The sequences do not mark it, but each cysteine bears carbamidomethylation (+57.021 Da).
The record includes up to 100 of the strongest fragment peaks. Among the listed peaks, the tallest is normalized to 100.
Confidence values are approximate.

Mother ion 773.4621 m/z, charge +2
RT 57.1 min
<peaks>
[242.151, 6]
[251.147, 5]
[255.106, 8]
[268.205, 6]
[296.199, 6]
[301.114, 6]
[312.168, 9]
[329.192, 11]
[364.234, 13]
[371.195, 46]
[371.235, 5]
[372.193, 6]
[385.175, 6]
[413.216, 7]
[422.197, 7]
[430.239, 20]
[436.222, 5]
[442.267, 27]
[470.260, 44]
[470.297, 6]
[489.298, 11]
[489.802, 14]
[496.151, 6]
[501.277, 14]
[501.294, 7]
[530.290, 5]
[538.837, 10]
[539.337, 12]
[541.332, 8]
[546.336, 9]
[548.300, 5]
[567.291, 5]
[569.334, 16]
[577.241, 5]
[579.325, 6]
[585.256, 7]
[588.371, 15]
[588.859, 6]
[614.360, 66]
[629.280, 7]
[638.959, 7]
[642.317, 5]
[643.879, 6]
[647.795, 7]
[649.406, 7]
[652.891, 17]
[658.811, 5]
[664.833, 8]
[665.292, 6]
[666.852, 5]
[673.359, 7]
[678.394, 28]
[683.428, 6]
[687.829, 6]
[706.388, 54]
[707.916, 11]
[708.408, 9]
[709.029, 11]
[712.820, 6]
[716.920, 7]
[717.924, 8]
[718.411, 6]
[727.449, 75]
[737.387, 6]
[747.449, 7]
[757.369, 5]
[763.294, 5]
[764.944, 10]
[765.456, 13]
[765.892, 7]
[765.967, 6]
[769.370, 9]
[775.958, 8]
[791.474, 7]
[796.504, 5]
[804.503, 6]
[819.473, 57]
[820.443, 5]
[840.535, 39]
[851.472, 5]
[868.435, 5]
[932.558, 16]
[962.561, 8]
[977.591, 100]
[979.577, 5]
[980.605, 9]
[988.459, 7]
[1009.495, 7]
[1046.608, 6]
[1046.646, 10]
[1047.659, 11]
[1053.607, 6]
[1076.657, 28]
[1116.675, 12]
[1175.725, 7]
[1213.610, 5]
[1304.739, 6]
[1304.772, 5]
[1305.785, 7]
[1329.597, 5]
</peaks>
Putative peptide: LQEVVHIIIATPGR, probability 50% or LQEVVHILIATPGR, probability 50%
The I/L forms fit the peaks equally well.
Neutral mass: 1544.910 Da
Ions assigned (top candidate):
y3	329.19
y4	430.24
y5	501.28
y6	614.36
y7	727.45
y8	840.54
y9	977.59
y9^2	489.30
y10	1076.66
y10^2	538.84
y11	1175.73
y11^2	588.37
y12	1304.77
y12^2	652.89
y13^2	716.92
b2	242.15
b3	371.20
b4	470.26
b5	569.33
b6	706.39
b7	819.47
b8	932.56
b10	1116.68
y3-NH3	312.17
y4-NH3	413.22
y12-H2O^2	643.88
y13-H2O^2	707.92
y13-NH3^2	708.41
a4	442.27
a5	541.33
a6	678.39
a7	791.47
precursor-NH3^2	764.94
internal HII	364.23
y9^2 13C	489.80
y10^2 13C	539.34
y12 13C	1305.79

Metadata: The specimen is from Adineta vaga. Experimental condition: material: whole animal soluble protein extract. The peptides come from proteins digested with trypsin. Run on timsTOF Pro.